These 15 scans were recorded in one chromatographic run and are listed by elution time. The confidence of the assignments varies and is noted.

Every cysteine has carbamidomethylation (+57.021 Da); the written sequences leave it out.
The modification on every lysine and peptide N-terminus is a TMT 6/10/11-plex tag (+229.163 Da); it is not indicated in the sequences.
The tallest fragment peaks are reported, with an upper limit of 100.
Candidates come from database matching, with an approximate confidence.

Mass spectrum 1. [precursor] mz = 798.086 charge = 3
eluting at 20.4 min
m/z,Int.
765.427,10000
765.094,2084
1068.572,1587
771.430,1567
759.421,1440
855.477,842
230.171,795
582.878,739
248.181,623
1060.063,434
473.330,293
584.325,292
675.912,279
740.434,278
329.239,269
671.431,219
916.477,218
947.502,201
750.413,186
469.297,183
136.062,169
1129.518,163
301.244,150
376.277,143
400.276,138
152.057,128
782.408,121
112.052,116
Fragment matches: 376.28 [y1], 582.88 [y6++], 675.91 [y8++], 740.43 [y9++], 855.48 [y11++], 329.24 [b1], 400.28 [b2], 947.50 [y13-H3PO4++], 469.30 [b3-H3PO4], 584.33 [b4-H3PO4], 1129.52 [b9-H3PO4], 301.24 [a1], 765.09 [precursor-H3PO4+++], 230.17 [whole tag], 765.43 [precursor-H3PO4+++ 13C]
Putative IDs: {"VAS(ph)DTEEADRTSSKK via the M+1 peak": "99%"}
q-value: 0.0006
From protein: Arginine-glutamic acid dipeptide repeats protein (RERE, Q9P2R6)
Location: 654-668

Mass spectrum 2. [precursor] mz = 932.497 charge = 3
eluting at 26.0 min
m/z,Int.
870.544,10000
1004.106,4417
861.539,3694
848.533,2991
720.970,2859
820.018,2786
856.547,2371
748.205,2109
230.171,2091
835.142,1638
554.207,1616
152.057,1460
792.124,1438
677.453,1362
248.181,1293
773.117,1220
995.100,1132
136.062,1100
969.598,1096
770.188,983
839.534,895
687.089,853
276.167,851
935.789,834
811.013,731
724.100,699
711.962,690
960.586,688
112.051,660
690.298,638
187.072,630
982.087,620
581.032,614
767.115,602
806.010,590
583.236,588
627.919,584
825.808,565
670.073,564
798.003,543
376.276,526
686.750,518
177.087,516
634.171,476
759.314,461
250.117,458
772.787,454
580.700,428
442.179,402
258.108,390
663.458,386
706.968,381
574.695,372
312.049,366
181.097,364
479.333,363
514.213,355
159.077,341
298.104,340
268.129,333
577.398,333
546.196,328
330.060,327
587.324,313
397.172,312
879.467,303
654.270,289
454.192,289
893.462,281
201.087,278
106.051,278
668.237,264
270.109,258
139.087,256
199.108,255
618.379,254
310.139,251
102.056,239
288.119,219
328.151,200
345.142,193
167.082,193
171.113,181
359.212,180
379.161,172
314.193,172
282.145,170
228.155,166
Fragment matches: 106.05 [y1], 177.09 [y2], 690.30 [y7], 479.33 [b4++], 577.40 [b6++], 627.92 [b7++], 677.45 [b8++], 720.97 [b9++], 820.02 [b11++], 870.54 [b12++], 969.60 [b14++], 159.08 [y2-H2O], 288.12 [y3-H2O], 345.14 [y4-H2O], 759.31 [y8-H3PO4], 711.96 [b9-H2O++], 811.01 [b11-H2O++], 861.54 [b12-H2O++], 960.59 [b14-H2O++], 1004.11 [b15-H3PO4++], 171.11 [PT-CO internal], 181.10 [PT-H2O internal], 187.07 [EG internal], 199.11 [PT internal], 201.09 [EA internal], 258.11 [GEA internal], 310.14 [PTE-H2O internal], 328.15 [PTE internal], 514.21 [PTEGE internal], 102.06 [imm E], 230.17 [whole tag]
Putative IDs: {"ITRKPVTVSPTTPTS(ph)PTEGEAS via the M+1 peak": "60%", "ITRKPVTVSPTT(ph)PTSPTEGEAS via the M+1 peak": "20%", "ITRKPVTVS(ph)PTTPTSPTEGEAS via the M+1 peak": "5%", "ITRKPVTVSPTTPT(ph)SPTEGEAS via the M+1 peak": "5%"}
Same sequence; the site is what is uncertain.
From protein: Cytoplasmic dynein 1 light intermediate chain 1 (DYNC1LI1, Q9Y6G9)
Location: 502-523

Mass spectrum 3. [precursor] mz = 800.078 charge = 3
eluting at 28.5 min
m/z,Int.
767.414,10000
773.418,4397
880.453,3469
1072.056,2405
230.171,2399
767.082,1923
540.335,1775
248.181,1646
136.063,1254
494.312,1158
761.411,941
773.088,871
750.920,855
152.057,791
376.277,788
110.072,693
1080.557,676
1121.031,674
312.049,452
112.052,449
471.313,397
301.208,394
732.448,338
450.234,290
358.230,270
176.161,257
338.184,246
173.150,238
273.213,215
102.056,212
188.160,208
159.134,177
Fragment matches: 376.28 [y1], 732.45 [y4], 494.31 [y6++], 880.45 [y13++], 301.21 [b1], 358.23 [b2], 471.31 [b3], 540.34 [b4-H3PO4], 273.21 [a1], 767.08 [precursor-H3PO4+++], 102.06 [imm E], 230.17 [whole tag], 767.41 [precursor-H3PO4+++ 13C]
Putative IDs: {"AGLS(ph)PANCQSDRVNLEK via the M+1 peak": "85%", "something else": "15%"}
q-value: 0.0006
From protein: Ribosome biogenesis protein BMS1 homolog (BMS1, Q14692)
Location: 549-565

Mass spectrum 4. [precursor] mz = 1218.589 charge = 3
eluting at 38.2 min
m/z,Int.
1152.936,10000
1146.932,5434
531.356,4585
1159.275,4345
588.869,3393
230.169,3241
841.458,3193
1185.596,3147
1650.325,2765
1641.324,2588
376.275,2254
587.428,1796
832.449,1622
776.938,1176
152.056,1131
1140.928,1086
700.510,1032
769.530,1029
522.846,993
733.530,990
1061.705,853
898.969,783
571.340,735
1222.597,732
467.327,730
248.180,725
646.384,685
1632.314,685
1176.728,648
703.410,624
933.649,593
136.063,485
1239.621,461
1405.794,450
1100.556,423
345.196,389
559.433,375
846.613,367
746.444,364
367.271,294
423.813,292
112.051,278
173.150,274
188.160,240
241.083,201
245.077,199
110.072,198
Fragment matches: 376.28 [y1], 733.53 [y2], 367.27 [y2++], 846.61 [y3], 423.81 [y3++], 933.65 [y4], 467.33 [y4++], 1061.71 [y5], 531.36 [y5++], 1176.73 [y6], 588.87 [y6++], 646.38 [y7++], 1405.79 [y8], 703.41 [y8++], 776.94 [y9++], 841.46 [y10++], 898.97 [y11++], 1222.60 [y16++], 587.43 [b1], 700.51 [b2], 522.85 [y5-NH3++], 832.45 [y10-H2O++], 769.53 [b3-H3PO4], 1239.62 [b7-H3PO4], 559.43 [a1], 245.08 [ED internal], 230.17 [whole tag]
Putative IDs: {"KLS(ph)SSS(ph)EPYEEDEFNDDQSIKK via the M+2 peak": "30%", "KLS(ph)S(ph)SSEPYEEDEFNDDQSIKK via the M+2 peak": "20%", "KLS(ph)SS(ph)SEPYEEDEFNDDQSIKK via the M+2 peak": "20%", "KLSS(ph)SS(ph)EPYEEDEFNDDQSIKK via the M+2 peak": "10%", "something else": "20%"}
Same sequence; the site is what is uncertain.

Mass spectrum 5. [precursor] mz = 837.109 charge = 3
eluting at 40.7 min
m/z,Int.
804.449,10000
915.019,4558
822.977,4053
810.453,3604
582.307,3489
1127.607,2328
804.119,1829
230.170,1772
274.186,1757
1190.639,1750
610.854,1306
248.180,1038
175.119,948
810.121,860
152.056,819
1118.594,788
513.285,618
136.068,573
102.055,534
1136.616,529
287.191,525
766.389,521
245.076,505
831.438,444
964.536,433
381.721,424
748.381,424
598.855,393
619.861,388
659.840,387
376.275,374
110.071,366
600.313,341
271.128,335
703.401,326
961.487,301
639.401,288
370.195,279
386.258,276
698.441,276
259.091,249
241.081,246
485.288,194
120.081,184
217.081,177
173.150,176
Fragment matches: 175.12 [y1], 274.19 [y2], 964.54 [y8], 1190.64 [y10], 822.98 [y12++], 915.02 [y14++], 287.19 [b1], 513.29 [b3], 659.84 [b8++], 582.31 [b4-H3PO4], 766.39 [b6-H3PO4], 610.85 [b8-H3PO4++], 485.29 [a3], 804.12 [precursor-H3PO4+++], 639.40 [PSPK internal], 102.06 [imm E], 230.17 [whole tag], 804.45 [precursor-H3PO4+++ 13C]
Putative IDs: {"GPES(ph)PSPKPEYSVIVEVR via the M+1 peak": "70%", "GPESPS(ph)PKPEYSVIVEVR via the M+1 peak": "20%"}
Same sequence; the site is what is uncertain.
From protein: Myelin transcription factor 1 (MYT1, Q01538)
Location: 330-347

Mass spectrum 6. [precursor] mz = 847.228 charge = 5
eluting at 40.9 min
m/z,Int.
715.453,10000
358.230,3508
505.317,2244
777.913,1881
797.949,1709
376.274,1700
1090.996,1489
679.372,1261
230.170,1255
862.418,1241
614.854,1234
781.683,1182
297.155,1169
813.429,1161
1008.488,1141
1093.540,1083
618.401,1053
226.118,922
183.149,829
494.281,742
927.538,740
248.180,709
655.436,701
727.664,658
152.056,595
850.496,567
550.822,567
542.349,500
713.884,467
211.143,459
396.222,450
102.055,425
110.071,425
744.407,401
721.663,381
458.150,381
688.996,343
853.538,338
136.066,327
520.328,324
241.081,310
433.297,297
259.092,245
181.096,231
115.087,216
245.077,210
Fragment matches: 376.27 [y1], 505.32 [y2], 618.40 [y3], 715.45 [y4], 358.23 [y4++], 927.54 [y13++], 850.50 [b8], 494.28 [b9++], 550.82 [b10++], 614.85 [b11++], 679.37 [b12++], 862.42 [b15++], 713.88 [b13-H3PO4++], 777.91 [b14-H3PO4++], 813.43 [b15-H3PO4++], 1091.00 [b20-H3PO4++], 183.15 [PL-CO internal], 211.14 [PL internal], 226.12 [PQ internal], 241.08 [EE-H2O internal], 259.09 [EE internal], 297.16 [APQ internal], 396.22 [PQAV internal], 102.06 [imm E], 110.07 [imm H], 230.17 [whole tag]
Putative IDs: {"GPGAPGLAHLQES(ph)QAGS(ph)DTDVEEGKAPQAVPLEK via the M+1 peak": "60%", "GPGAPGLAHLQES(ph)QAGSDT(ph)DVEEGKAPQAVPLEK via the M+1 peak": "25%"}
Same sequence; the site is what is uncertain.
From protein: Mediator of DNA damage checkpoint protein 1 (MDC1, Q14676)
Location: 360-393

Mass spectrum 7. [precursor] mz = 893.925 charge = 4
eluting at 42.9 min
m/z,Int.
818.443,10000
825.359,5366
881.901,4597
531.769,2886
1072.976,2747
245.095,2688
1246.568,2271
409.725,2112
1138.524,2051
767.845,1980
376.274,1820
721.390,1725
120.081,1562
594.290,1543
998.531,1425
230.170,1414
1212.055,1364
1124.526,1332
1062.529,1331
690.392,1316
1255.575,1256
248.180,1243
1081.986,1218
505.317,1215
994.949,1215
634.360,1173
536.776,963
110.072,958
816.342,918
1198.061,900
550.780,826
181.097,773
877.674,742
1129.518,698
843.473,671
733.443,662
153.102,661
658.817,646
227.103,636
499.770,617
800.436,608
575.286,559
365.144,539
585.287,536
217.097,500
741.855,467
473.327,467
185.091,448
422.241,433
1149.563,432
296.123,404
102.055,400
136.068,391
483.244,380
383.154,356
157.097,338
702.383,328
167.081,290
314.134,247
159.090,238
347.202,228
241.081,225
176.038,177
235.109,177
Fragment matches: 376.27 [y1], 505.32 [y2], 634.36 [y3], 721.39 [y4], 818.44 [y5], 409.73 [y5++], 483.24 [y6++], 1062.53 [y7], 531.77 [y7++], 1149.56 [y8], 575.29 [y8++], 843.47 [b4], 422.24 [b4++], 536.78 [b6++], 594.29 [b7++], 767.85 [b10++], 825.36 [b11++], 881.90 [b12++], 994.95 [b14++], 1081.99 [b16++], 1138.52 [b17++], 1212.06 [b18++], 1255.58 [b19++], 800.44 [y5-H2O], 998.53 [y7-CH4SO], 499.77 [y7-CH4SO++], 585.29 [b7-H2O++], 1072.98 [b16-H2O++], 1129.52 [b17-H2O++], 1246.57 [b19-H2O++], 877.67 [precursor-CH4SO++++], 157.10 [SP-CO internal], 167.08 [SP-H2O internal], 185.09 [SP internal], 217.10 [FS-H2O internal], 227.10 [PE internal], 235.11 [FS internal], 245.10 [PM(ox) internal], 296.12 [PES-H2O internal], 314.13 [PES internal], 102.06 [imm E], 120.08 [imm F], 159.09 [imm W], 230.17 [whole tag]
Putative IDs: {"RRWDNDDMTDDIPESSLFSPM(ox)PSEEK via the M+1 peak": "99%"}
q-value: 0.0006
From protein: Anillin (ANLN, Q9NQW6)
Location: 154-179

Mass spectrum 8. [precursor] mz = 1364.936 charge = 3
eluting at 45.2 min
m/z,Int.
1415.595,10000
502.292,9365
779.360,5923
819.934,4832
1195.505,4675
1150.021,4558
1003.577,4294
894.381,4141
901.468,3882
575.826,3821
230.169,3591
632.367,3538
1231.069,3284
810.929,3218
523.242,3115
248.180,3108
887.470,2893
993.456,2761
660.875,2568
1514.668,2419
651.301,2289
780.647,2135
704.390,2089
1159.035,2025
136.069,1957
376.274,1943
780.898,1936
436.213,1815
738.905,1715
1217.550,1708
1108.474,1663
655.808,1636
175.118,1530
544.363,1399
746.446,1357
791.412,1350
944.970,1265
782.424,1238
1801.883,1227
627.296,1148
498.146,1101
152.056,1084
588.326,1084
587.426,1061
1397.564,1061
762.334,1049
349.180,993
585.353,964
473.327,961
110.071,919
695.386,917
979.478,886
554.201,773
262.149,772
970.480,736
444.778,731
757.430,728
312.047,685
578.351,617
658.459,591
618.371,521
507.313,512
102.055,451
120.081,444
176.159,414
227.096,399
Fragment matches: 175.12 [y1], 262.15 [y2], 349.18 [y3], 436.21 [y4], 523.24 [y5], 651.30 [y6], 779.36 [y7], 894.38 [y8], 993.46 [y9], 1108.47 [y10], 1195.51 [y11], 1415.60 [y13], 1514.67 [y14], 587.43 [b1], 658.46 [b2], 444.78 [b4++], 1003.58 [b5], 502.29 [b5++], 575.83 [b6++], 632.37 [b7++], 660.88 [b8++], 704.39 [b9++], 819.93 [b12++], 901.47 [b13++], 944.97 [b14++], 762.33 [y7-NH3], 1397.56 [y13-H2O], 695.39 [b9-H2O++], 738.91 [b10-H2O++], 782.42 [b11-H2O++], 810.93 [b12-H2O++], 979.48 [b15-H3PO4++], 1159.04 [b18-H3PO4++], 102.06 [imm E], 120.08 [imm F], 230.17 [whole tag]
Putative IDs: {"KATEDFLGSSSGYSS(ph)EDDYVGYSDVDQQSSSSR via the M+1 peak": "35%", "KATEDFLGSS(ph)SGYSSEDDYVGYSDVDQQSSSSR via the M+1 peak": "30%", "KATEDFLGS(ph)SSGYSSEDDYVGYSDVDQQSSSSR via the M+1 peak": "15%", "KATEDFLGSSSGYS(ph)SEDDYVGYSDVDQQSSSSR via the M+1 peak": "5%", "something else": "15%"}
Same sequence; the site is what is uncertain.
From protein: SUN domain-containing protein 2 (SUN2, Q9UH99)
Location: 122-154

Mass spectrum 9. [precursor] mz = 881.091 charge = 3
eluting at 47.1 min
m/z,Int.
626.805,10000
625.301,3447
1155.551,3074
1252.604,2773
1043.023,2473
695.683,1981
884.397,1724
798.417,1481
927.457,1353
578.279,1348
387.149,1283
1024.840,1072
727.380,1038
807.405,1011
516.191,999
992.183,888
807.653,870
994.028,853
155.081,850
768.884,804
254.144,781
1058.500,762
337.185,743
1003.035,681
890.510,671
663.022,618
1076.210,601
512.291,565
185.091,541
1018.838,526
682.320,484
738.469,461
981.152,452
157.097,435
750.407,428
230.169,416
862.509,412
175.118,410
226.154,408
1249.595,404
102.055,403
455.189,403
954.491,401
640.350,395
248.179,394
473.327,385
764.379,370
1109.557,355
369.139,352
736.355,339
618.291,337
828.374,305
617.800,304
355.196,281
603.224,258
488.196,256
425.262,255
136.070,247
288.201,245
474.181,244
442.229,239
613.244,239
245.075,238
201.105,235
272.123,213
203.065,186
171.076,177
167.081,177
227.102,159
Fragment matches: 175.12 [y1], 1058.50 [y10], 1155.55 [y11], 578.28 [y11++], 1252.60 [y12], 626.81 [y12++], 617.80 [y12-H2O++], 618.29 [y12-NH3++], 102.06 [imm E], 230.17 [whole tag]
Putative IDs: {"GGLMVSEMESHPPSQGPGDGERR via the M+2 peak": "50%", "something else": "50%"}

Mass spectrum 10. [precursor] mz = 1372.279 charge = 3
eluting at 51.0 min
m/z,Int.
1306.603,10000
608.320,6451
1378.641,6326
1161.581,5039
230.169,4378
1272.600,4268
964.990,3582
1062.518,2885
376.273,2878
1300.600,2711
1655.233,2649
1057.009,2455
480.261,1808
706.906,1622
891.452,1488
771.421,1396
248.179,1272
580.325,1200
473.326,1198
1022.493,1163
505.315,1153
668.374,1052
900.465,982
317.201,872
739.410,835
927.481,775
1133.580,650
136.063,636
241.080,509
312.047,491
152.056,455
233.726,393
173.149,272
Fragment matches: 376.27 [y1], 505.32 [y2], 668.37 [y3], 739.41 [y4], 927.48 [y6], 706.91 [y8++], 771.42 [y9++], 900.47 [y11++], 964.99 [y12++], 1022.49 [y13++], 317.20 [b1], 480.26 [b2], 608.32 [b3], 891.45 [b5], 1062.52 [b7], 1161.58 [b8], 1057.01 [y14-H3PO4++], 580.33 [a3], 1133.58 [a8], 230.17 [whole tag]
Putative IDs: {"SYQPWGNVPDANYT(ph)S(ph)DEEEEKQSTAYEK via the M+2 peak": "60%", "SYQPWGNVPDANY(ph)TS(ph)DEEEEKQSTAYEK via the M+2 peak": "25%"}
Same sequence; the site is what is uncertain.
From protein: Serine/threonine-protein kinase 33 (STK33, Q9BYT3)
Location: 427-454

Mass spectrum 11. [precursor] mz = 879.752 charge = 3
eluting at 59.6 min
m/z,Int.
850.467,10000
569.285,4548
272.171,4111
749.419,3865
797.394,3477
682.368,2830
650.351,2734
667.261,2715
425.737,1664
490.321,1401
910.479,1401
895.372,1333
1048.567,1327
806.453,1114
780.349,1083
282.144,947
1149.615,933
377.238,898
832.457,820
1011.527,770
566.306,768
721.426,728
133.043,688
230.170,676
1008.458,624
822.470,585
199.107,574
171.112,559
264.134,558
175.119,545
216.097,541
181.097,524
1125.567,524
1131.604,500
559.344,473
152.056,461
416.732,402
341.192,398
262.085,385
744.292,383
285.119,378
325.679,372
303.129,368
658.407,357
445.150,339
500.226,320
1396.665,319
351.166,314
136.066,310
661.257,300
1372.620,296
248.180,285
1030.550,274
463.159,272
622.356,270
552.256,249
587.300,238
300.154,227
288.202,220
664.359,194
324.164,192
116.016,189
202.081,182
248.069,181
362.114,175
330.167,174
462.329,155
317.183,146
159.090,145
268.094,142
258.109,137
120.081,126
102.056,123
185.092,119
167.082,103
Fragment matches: 175.12 [y1], 272.17 [y2], 377.24 [b1], 490.32 [b2], 650.35 [b3], 749.42 [b4], 850.47 [b5], 1048.57 [b7], 1149.62 [b8], 1396.67 [b10], 341.19 [y3-H3PO4], 832.46 [b5-H2O], 1030.55 [b7-H2O], 1131.60 [b8-H2O], 462.33 [a2], 622.36 [a3], 721.43 [a4], 822.47 [a5], 171.11 [TP-CO internal], 181.10 [TP-H2O internal], 199.11 [TP internal], 202.08 [SN internal], 216.10 [NT internal], 248.07 [CS internal], 262.09 [TC internal], 282.14 [TPT-H2O internal], 285.12 [SNT-H2O internal], 300.15 [TPT internal], 303.13 [SNT internal], 330.17 [TID internal], 362.11 [CSN internal], 463.16 [TCSN internal], 661.26 [PTTCSN internal], 120.08 [imm F], 133.04 [imm C(cam)], 230.17 [whole tag]
Putative IDs: {"FICVTPTTCSNTIDLPM(ox)S(ph)PR via the M+2 peak": "90%"}
From protein: Signal transducer and activator of transcription 3 (STAT3, P40763)
Location: 710-729

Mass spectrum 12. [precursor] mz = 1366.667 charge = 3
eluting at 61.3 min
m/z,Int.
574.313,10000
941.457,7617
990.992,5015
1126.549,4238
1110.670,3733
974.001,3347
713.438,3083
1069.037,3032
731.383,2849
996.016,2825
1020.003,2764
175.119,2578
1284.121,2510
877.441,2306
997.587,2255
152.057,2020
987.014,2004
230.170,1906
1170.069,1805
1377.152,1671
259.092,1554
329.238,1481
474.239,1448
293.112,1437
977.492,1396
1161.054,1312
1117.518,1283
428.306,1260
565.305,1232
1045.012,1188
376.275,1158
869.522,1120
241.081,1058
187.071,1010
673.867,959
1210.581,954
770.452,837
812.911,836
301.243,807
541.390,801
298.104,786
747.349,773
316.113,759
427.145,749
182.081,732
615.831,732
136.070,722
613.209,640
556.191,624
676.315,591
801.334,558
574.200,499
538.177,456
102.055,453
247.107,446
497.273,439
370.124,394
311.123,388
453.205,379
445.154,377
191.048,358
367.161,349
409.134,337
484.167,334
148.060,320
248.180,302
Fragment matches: 175.12 [y1], 453.21 [y3], 497.27 [y8++], 574.31 [y10++], 1045.01 [y19++], 329.24 [b1], 428.31 [b2], 541.39 [b3], 713.44 [b5], 770.45 [b6], 869.52 [b7], 997.59 [b8], 1110.67 [b9], 565.31 [y10-H2O++], 615.83 [y11-H3PO4++], 996.02 [y19-H3PO4++], 301.24 [a1], 367.16 [PPGD internal], 230.17 [whole tag]
Putative IDs: {"VVLGDGVQLPPGDYSTT(ph)PGGTLFSTT(ph)PGGTRIIYDR via the M+1 peak": "50%", "VVLGDGVQLPPGDYS(ph)TTPGGTLFSTT(ph)PGGTRIIYDR via the M+1 peak": "15%", "VVLGDGVQLPPGDY(ph)STTPGGTLFSTT(ph)PGGTRIIYDR via the M+1 peak": "10%", "something else": "25%"}
Same sequence; the site is what is uncertain.

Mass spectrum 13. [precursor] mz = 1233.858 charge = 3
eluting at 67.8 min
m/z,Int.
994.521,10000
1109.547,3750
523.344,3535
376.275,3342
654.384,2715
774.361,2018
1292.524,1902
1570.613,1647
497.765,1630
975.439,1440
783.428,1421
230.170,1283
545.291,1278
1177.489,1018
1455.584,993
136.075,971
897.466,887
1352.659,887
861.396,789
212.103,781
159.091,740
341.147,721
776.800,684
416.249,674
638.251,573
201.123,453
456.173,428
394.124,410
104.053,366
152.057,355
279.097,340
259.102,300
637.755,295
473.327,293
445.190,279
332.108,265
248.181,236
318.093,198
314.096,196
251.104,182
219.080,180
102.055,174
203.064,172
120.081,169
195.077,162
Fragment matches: 376.28 [y1], 523.34 [y2], 654.38 [y3], 783.43 [y4], 897.47 [y5], 994.52 [y6], 497.77 [y6++], 1109.55 [y7], 1352.66 [y9], 416.25 [b1], 545.29 [b2], 774.36 [b5], 861.40 [b6], 975.44 [b7], 1177.49 [b9], 1292.52 [b10], 1455.58 [b11], 1570.61 [b12], 203.06 [DS internal], 212.10 [PN internal], 219.08 [MS internal], 251.10 [DY-CO internal], 259.10 [SNG internal], 279.10 [DY internal], 314.10 [ESD-H2O internal], 318.09 [SDD internal], 332.11 [ESD internal], 341.15 [PNE internal], 394.12 [DDY internal], 445.19 [DLES internal], 456.17 [DPNE internal], 102.06 [imm E], 104.05 [imm M], 120.08 [imm F], 136.08 [imm Y], 159.09 [imm W], 230.17 [whole tag]
Putative IDs: {"WEGGDSNSDDYDLESDMSNGWDPNEMFK via the M+1 peak": "50%", "WEGGDSNSDDYDLESDMSN(deam)GWDPNEMFK": "45%"}
The extra dalton could be deamidation or an isotope peak.
From protein: Ataxin-2-like protein (ATXN2L, Q8WWM7)
Location: 231-258

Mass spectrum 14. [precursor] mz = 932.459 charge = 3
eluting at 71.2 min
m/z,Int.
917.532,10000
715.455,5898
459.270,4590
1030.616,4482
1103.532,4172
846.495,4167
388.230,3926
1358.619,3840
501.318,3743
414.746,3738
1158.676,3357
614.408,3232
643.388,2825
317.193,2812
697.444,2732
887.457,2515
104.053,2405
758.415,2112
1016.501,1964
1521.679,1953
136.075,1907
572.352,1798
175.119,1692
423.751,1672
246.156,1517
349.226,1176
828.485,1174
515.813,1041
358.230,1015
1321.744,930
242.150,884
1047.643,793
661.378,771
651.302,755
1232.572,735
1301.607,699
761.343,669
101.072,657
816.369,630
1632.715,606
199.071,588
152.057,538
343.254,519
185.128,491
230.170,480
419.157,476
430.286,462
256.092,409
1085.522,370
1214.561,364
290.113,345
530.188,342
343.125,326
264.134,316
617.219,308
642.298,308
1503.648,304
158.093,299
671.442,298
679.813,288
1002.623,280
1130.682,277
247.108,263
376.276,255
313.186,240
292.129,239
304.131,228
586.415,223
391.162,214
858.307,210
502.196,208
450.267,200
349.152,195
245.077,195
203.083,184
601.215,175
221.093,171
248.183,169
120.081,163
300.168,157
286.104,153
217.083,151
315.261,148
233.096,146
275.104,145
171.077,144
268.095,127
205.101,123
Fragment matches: 175.12 [y1], 246.16 [y2], 317.19 [y3], 388.23 [y4], 572.35 [y6], 643.39 [y7], 758.42 [y8], 887.46 [y9], 1016.50 [y10], 1103.53 [y11], 1232.57 [y12], 343.25 [b1], 430.29 [b2], 501.32 [b3], 614.41 [b4], 715.46 [b5], 158.09 [y1-NH3], 300.17 [y3-NH3], 1085.52 [y11-H2O], 1214.56 [y12-H2O], 1301.61 [y13-H3PO4], 651.30 [y13-H3PO4++], 1358.62 [y14-H3PO4], 679.81 [y14-H3PO4++], 1521.68 [y15-H3PO4], 761.34 [y15-H3PO4++], 697.44 [b5-H2O], 315.26 [a1], 586.42 [a4], 185.13 [AI internal], 199.07 [ES-H2O internal], 217.08 [ES internal], 221.09 [YG internal], 242.15 [LQ internal], 245.08 [ED internal], 264.13 [QY-CO internal], 292.13 [QY internal], 313.19 [ALQ internal], 349.15 [QYG internal], 101.07 [imm Q], 104.05 [imm M], 136.08 [imm Y], 230.17 [whole tag]
Putative IDs: {"LSAITM(ox)ALQYGS(ph)ESEEDAALAAAR via the M+2 peak": "90%"}
From protein: Protein polybromo-1 (PBRM1, Q86U86)
Location: 342-365

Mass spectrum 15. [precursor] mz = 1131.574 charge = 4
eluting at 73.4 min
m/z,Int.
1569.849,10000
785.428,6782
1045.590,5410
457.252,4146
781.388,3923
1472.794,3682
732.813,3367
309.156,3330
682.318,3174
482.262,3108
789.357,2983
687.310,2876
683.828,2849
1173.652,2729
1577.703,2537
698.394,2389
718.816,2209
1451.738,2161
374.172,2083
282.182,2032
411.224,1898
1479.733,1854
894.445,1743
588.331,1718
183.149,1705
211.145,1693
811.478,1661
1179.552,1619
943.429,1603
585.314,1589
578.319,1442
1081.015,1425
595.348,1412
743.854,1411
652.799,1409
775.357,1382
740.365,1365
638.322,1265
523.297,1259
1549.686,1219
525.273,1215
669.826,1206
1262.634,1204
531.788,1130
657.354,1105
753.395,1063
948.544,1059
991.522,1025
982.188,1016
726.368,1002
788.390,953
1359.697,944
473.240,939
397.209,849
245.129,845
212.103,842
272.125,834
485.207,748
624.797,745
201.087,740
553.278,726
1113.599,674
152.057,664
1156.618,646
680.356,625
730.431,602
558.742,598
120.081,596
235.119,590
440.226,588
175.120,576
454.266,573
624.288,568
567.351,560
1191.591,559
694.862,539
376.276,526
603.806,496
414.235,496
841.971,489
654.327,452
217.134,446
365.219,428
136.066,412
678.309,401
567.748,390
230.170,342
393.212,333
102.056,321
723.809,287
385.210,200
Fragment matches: 175.12 [y1], 457.25 [y4], 585.31 [y5], 698.39 [y6], 811.48 [y7], 948.54 [y8], 1045.59 [y9], 523.30 [y9++], 1173.65 [y10], 1359.70 [y12], 680.36 [y12++], 1472.79 [y13], 1569.85 [y14], 785.43 [y14++], 841.97 [y15++], 982.19 [y27+++], 588.33 [b3], 567.75 [b7++], 624.29 [b8++], 652.80 [b9++], 732.81 [b10++], 1577.70 [b11], 789.36 [b11++], 943.43 [b14++], 1179.55 [b18++], 440.23 [y4-NH3], 1156.62 [y10-NH3], 657.35 [b4-H3PO4], 788.39 [b5-H3PO4], 485.21 [b6-H2O++], 558.74 [b7-H2O++], 603.81 [b9-H3PO4++], 683.83 [b10-H3PO4++], 723.81 [b10-H2O++], 1479.73 [b11-H3PO4], 740.37 [b11-H3PO4++], 894.45 [b14-H3PO4++], 1081.02 [b17-H3PO4++], 183.15 [IP-CO internal], 201.09 [AE internal], 211.15 [IP internal], 212.10 [PN internal], 217.13 [PF-CO internal], 235.12 [PH internal], 245.13 [PF internal], 272.13 [AEA internal], 282.18 [PLA internal], 309.16 [PPN internal], 374.17 [PFE internal], 385.21 [LAEA internal], 397.21 [PLAD internal], 411.22 [PLAE internal], 473.24 [PFEV internal], 482.26 [PLAEA internal], 553.28 [PPNPF internal], 595.35 [PLAEAI internal], 682.32 [PPNPFE internal], 102.06 [imm E], 120.08 [imm F], 230.17 [whole tag]
Putative IDs: {"RSDS(ph)MTFLGCIPPNPFEVPLAEAIPLADQPHLLQPNAR via the M+2 peak": "60%", "RSDSMT(ph)FLGCIPPNPFEVPLAEAIPLADQPHLLQPNAR via the M+2 peak": "35%"}
Same sequence; the site is what is uncertain.
From protein: E3 ubiquitin-protein ligase UBR5 (UBR5, O95071)
Location: 2025-2062

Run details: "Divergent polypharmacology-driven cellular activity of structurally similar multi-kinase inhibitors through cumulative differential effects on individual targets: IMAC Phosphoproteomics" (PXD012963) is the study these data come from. Organism(s): Homo sapiens. Protein digestion was performed with trypsin. The instrument was Q Exactive.